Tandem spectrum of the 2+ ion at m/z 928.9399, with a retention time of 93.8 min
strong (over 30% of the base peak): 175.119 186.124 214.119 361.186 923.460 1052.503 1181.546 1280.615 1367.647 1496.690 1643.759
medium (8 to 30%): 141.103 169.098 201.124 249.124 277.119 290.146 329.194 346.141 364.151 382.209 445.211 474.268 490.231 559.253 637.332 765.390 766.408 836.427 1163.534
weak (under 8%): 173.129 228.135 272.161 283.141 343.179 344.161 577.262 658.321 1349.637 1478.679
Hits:
* NVFESVEESAQYIADR (confidence 99%)
Theoretical neutral mass: 1855.8588 Da
Mass error: +3.5 ppm
Explained intensity: 89%
Backbone bonds with an ion: 14 of 15
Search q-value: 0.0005
Observed mass: 1855.865 Da
Order taken from the database: N1-V2
Peak annotations: 175.119 is y1, 186.124 is a2, 214.119 is b2, 249.124 is internal FE-CO, 277.119 is internal FE, 290.146 is y2, 343.179 is b3-H2O, 344.161 is b3-NH3, 346.141 is internal FES-H2O, 361.186 is b3, 364.151 is internal FES, 474.268 is y4, 490.231 is b4, 559.253 is b5-H2O, 577.262 is b5, 637.332 is y5, 658.321 is b6-H2O, 765.390 is y6, 836.427 is y7, 923.460 is y8, 1052.503 is y9, 1163.534 is y10-H2O, 1181.546 is y10, 1280.615 is y11, 1349.637 is y12-H2O, 1367.647 is y12, 1478.679 is b13-H2O, 1496.690 is b13, 1643.759 is y14

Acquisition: The specimen is from Methanococcus maripaludis. The sample: strain: JJ (DSM 2067); genome: CP026606; material: cells; medium: McSe medium. Protease used: trypsin. Spectra were recorded on Q Exactive using HCD fragmentation.